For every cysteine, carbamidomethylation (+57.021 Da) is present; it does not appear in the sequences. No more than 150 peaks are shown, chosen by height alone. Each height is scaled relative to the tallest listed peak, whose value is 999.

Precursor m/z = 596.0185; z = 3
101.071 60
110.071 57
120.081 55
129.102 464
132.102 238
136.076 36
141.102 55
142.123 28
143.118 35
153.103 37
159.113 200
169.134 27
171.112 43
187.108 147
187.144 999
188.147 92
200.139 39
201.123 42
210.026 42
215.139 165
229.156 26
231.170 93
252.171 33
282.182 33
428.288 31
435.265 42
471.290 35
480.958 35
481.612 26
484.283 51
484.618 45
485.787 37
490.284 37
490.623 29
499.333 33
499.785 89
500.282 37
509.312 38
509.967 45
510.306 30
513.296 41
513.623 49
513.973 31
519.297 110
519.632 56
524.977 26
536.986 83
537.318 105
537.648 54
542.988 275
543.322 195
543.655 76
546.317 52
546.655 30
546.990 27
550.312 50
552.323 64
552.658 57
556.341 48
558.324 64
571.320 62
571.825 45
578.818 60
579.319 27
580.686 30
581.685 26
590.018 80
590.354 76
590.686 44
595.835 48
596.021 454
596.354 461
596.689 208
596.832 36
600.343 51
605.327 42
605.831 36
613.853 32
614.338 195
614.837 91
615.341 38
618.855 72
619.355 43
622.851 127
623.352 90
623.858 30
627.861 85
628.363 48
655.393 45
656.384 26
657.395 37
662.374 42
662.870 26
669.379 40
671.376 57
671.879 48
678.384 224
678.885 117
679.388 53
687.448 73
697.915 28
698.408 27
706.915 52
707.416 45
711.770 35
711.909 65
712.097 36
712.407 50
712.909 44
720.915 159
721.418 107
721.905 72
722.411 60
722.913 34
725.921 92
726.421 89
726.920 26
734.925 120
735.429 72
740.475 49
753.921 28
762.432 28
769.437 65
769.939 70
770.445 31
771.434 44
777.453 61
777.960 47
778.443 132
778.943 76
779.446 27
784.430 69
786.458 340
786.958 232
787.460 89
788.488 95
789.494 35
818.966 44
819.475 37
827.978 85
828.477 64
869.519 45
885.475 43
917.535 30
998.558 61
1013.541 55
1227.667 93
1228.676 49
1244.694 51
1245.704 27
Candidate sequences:
  TIKRLQEETGAKISVL	near certain
Formula: C78H140N22O25
Calculated monoisotopic mass: 1785.0360 Da
From protein: KH domain-containing, RNA-binding, signal transduction-associated protein 1 (KHDRBS1, Q07666)
Organism: Homo sapiens
Specificity: one end was not made by the enzyme
Order not fixed by the main ion series: T1-I2, K3-R4, L5-Q6
Peak labels:
- imm(Q), 101.071
- y1, 132.102
- int. SV-CO, 159.113
- int. SV, 187.108
- a2, 187.144
- a2 iso1, 188.147
- int. AK, 200.139
- int. IS, 201.123
- b2, 215.139
- y2, 231.170
- int. KISV, 428.288
- b7^2, 435.265
- b4, 499.333
- b8^2, 499.785
- b9^2, 550.312
- b10^2, 578.818
- b10^2 iso1, 579.319
- precursor-H2O^3, 590.018
- precursor-H2O^3 iso1, 590.354
- precursor-H2O^3 iso2, 590.686
- precursor^3, 596.021
- precursor^3 iso1, 596.354
- precursor^3 iso2, 596.689
- b11-H2O^2, 605.327
- b11-H2O^2 iso1, 605.831
- b11^2, 614.338
- b11^2 iso1, 614.837
- b11^2 iso2, 615.341
- b12-H2O^2, 669.379
- b12^2, 678.384
- b12^2 iso1, 678.885
- b12^2 iso2, 679.388
- b13-H2O^2, 725.921
- b13-H2O^2 iso1, 726.421
- b13-H2O^2 iso2, 726.920
- b13^2, 734.925
- b13^2 iso1, 735.429
- b6, 740.475
- b14-H2O^2, 769.437
- b14-H2O^2 iso1, 769.939
- b14-H2O^2 iso2, 770.445
- y14-H2O^2, 777.453
- y14-H2O^2 iso1, 777.960
- b14^2, 778.443
- b14^2 iso1, 778.943
- b14^2 iso2, 779.446
- y14^2, 786.458
- y14^2 iso1, 786.958
- y14^2 iso2, 787.460
- y8, 788.488
- y8 iso1, 789.494
- b15-H2O^2, 818.966
- b15-H2O^2 iso1, 819.475
- b15^2, 827.978
- b15^2 iso1, 828.477
- b7, 869.519
- y9, 917.535
- b8, 998.558
- b11, 1227.667
- b11 iso1, 1228.676

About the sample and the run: The sample is from Homo sapiens. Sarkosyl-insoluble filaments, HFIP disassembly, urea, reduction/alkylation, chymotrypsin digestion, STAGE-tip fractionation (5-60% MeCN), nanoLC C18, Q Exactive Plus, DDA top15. Sample conditions: material: prefrontal cortex, sarkosyl-insoluble filament extract; clinical group: FTLD-TDP type C; extract: sarkosyl-insoluble, chymotrypsin digest; fraction: 4. The digestion used chymotrypsin. Tandem mass spectra were obtained on Q Exactive Plus by means of HCD fragmentation.